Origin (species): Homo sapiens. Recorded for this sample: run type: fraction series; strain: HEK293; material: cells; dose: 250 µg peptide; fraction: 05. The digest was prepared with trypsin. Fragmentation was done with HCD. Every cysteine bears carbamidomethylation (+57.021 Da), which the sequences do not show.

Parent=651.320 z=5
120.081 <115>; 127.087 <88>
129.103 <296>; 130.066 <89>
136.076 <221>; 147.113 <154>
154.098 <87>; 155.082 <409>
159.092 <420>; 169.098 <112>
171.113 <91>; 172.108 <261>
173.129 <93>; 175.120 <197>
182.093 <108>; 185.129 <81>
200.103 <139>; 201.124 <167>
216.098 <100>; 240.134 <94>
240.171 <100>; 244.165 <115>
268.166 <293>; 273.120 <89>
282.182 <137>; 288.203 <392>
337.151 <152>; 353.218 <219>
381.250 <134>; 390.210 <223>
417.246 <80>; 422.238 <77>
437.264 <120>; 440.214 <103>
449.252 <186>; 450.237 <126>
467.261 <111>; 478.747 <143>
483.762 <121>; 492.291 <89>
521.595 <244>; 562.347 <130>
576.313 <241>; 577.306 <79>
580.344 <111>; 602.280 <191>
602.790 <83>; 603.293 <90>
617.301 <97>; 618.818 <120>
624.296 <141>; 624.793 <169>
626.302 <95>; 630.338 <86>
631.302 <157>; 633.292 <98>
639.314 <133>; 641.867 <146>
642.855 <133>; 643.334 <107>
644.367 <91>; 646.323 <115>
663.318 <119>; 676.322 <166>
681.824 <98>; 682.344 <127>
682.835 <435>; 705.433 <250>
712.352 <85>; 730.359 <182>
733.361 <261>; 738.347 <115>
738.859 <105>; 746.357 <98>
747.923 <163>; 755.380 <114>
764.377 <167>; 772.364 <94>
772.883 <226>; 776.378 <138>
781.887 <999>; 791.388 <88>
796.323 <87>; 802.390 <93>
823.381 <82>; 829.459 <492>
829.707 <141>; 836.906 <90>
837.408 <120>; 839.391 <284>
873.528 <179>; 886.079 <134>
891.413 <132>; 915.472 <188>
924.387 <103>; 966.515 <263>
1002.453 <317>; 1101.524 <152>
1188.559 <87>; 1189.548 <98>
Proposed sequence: QAPGLLWDASHQQEQPTSSSHHGGAGAVEIR as its M+1 isotope
Reliability: 90%
Formula: C138H211N45O47 | Cleavages seen: 14 of 30 | From protein: Bcl2-associated agonist of cell death (BAD, Q92934) | Residues: 40-70 | Protein's organism: Homo sapiens | Residues the ladder does not order: Q1-A2, P3-L5, W7-S10, H11-Q15, S19-H21, G23-A25, G26-V28
Assigned peaks:
- Imm-W, 159.092
- a2, 172.108
- y1, 175.120
- b2-H2O, 182.093
- b2, 200.103
- internal-PGL, 268.166
- y2, 288.203
- b4-NH3, 337.151
- internal-PGLL, 381.250
- y3, 417.246
- b5-H2O, 449.252
- b5-NH3, 450.237
- b5, 467.261
- y10²⁺, 483.762
- y16³⁺, 521.595
- b6, 580.344
- y13²⁺, 639.314
- y6, 644.367
- y14²⁺, 682.835
- y15²⁺, 733.361
- y21³⁺, 738.347
- b14-H2O²⁺, 772.364
- y16-H2O²⁺, 772.883
- y16²⁺, 781.887
- y9, 829.459
- y17-H2O²⁺, 836.906
- y17-NH3²⁺, 837.408
- y25³⁺, 891.413
- y10, 966.515